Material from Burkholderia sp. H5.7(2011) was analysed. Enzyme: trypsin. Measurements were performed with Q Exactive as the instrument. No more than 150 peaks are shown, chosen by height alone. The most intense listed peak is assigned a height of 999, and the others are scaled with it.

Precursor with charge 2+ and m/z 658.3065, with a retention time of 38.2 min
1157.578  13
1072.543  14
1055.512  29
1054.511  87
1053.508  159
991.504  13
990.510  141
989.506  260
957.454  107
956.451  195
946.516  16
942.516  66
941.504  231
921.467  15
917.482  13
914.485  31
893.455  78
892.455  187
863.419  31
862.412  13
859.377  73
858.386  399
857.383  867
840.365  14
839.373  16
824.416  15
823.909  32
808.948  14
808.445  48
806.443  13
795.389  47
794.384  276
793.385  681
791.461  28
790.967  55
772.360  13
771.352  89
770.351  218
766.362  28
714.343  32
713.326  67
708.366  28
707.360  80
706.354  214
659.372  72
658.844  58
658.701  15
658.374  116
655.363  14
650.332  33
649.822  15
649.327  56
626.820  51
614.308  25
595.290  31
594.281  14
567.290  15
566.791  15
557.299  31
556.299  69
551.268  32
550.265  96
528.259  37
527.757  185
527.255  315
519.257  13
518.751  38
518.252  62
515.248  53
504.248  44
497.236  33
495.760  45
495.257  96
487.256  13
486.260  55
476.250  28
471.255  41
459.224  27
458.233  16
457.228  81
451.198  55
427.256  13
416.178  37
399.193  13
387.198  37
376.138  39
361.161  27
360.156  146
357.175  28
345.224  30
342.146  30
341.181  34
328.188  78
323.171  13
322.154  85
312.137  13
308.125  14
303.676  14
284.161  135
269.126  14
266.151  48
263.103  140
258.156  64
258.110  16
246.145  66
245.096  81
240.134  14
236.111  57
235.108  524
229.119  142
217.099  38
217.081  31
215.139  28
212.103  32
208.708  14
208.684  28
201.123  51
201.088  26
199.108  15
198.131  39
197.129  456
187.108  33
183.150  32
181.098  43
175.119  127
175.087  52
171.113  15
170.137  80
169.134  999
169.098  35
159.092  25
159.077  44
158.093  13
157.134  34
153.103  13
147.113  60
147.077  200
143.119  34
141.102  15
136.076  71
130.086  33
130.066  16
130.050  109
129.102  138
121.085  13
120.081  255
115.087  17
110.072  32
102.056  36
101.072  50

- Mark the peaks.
  857.383 y_7
793.385 y_7-CH4SO
235.108 a_2
858.386 y_7 M+1
527.255 y_9^2
794.384 y_7-CH4SO M+1
989.506 y_9-CH4SO
120.081 imm(F)
770.351 y_6
706.354 y_6-CH4SO
956.451 y_8
892.455 y_8-CH4SO
527.757 y_9^2 M+1
1053.508 y_9
360.156 b_3
990.510 y_9-CH4SO M+1
263.103 b_2
284.161 int PVS
175.119 y_1
957.454 y_8 M+1
495.257 y_9-CH4SO^2
550.265 y_4
771.352 y_6 M+1
1054.511 y_9 M+1
322.154 y_2
707.360 y_6-CH4SO M+1
893.455 y_8-CH4SO M+1
136.076 imm(Y)
713.326 y_5
258.156 y_2-CH4SO
518.252 y_9-H2O^2
236.111 a_2 M+1
649.327 y_5-CH4SO
451.198 y_3
266.151 int PVS-H2O
795.389 y_7-CH4SO M+2
495.760 y_9-CH4SO^2 M+1
504.248 int PVSGY
518.751 y_9-H2O^2 M+1
387.198 y_3-CH4SO
528.259 y_9^2 M+2
102.056 imm(E)
341.181 int PVSG
650.332 y_5-CH4SO M+1
551.268 y_4 M+1
342.146 b_3-H2O
1055.512 y_9 M+2
708.366 y_6-CH4SO M+2
459.224 b_4
361.161 b_3 M+1
839.373 y_7-H2O
308.125 int SGY
519.257 y_9-H2O^2 M+2
121.085 imm(F) M+1
158.093 y_1-NH3
772.360 y_6 M+2

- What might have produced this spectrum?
  DFPVSGYVEM(ox)R (confidence 0.99)